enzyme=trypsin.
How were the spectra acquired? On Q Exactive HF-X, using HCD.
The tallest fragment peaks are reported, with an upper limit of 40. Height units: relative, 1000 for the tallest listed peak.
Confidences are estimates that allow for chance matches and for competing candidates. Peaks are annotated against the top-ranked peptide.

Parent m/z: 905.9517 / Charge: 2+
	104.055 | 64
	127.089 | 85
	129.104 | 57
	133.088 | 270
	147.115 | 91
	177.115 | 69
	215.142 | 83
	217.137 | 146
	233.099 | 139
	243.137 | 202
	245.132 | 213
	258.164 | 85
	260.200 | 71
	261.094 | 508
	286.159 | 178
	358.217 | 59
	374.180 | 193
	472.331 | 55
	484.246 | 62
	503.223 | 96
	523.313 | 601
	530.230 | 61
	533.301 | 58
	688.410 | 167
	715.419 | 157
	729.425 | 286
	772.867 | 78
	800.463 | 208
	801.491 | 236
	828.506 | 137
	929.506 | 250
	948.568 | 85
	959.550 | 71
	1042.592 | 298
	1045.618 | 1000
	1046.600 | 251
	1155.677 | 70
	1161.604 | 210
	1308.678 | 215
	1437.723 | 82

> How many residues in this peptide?
The peptide is 16 residues long.

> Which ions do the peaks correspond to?
147.12  y1
260.20  y2
715.42  y7
828.51  y8
959.55  y9
1161.60  y11
1308.68  y12
1437.72  y13
261.09  b2
374.18  b3
503.22  b4
129.10  y1-H2O
233.10  a2
104.06  immonium M

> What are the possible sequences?
- MELEFDSMINNGAVIK	99%
Probably mixed in: VWEDIQKDFENGTIIEAPVTDAVK (3+), giving b2 286.16, b4 530.23, y5 533.30, y7 729.43, y8 800.46, y9 929.51, y10 1042.59, y11 1155.68